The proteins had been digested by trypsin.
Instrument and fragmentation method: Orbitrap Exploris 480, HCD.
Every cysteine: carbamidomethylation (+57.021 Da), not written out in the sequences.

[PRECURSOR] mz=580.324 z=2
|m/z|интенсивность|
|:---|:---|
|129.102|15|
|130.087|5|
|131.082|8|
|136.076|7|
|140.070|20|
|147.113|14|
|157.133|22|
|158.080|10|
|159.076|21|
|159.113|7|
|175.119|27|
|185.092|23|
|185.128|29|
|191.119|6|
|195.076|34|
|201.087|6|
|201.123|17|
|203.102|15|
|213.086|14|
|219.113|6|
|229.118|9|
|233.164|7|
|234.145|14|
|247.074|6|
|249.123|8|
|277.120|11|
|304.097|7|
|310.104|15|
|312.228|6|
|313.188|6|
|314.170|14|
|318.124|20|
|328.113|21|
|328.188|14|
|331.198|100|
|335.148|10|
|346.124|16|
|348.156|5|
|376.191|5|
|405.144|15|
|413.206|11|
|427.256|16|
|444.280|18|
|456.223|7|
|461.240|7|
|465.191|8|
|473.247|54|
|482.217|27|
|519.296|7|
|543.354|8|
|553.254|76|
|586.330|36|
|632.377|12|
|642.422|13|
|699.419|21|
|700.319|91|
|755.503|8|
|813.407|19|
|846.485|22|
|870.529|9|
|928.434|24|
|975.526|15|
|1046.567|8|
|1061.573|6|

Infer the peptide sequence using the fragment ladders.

Precursor at m/z 580.324 and 2+, hence neutral mass 1158.633 Da.

y ions in order from the C-terminus, measured from water plus a proton (19.018):
y1 147.113: +128.095 = K
y2 234.145: +87.032 = S
y3 331.198: +97.053 = P
y4 444.280: +113.082 = L/I
y5 543.354: +99.074 = V
y6 642.422: +99.068 = V
y7 755.503: +113.081 = L/I
y8 870.529: +115.026 = D
Spacing between the final y ion and MH+: 289.11 = a gap of unknown composition

The b series goes from the N-terminus, and its starting value is a proton (1.007):
b2 159.076: +158.069 = maybe A + S, or G + T; order not shown
b4 405.144: +246.068 = maybe D + M; order not shown

From b 159.076, y 870.529 and the neutral mass: 131.04 = M

So far the sequence reads [gap 158.069]MDLVVLPSK, with masses in place of the unread parts. Read L as L or I.

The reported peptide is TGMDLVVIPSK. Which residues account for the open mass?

Gap 158.069 -> TG (158.069)
Peptide mass: 1158.632 Da (calculated).

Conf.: very high, 99%
Explained peaks: 331.198 y3 | 159.076 b2 | 444.280 y4 | 427.256 y4-NH3 | 405.144 b4 | 129.102 y1-H2O | 314.170 y3-NH3 | 328.188 int DLV | 147.113 y1 | 234.145 y2 | 642.422 y6 | 870.529 y8 | 543.354 y5 | 131.082 a2 | 755.503 y7 | 304.097 int GMD | 313.188 y3-H2O | 312.228 int LVV | 130.087 y1-NH3
Probably mixed in: ETDLFAFCR/2 at m/z 579.77, with 175.119 y1 | 335.148 y2 | 346.124 b3 | 482.217 y3 | 553.254 y4 | 700.319 y5 | 813.407 y6 | 928.434 y7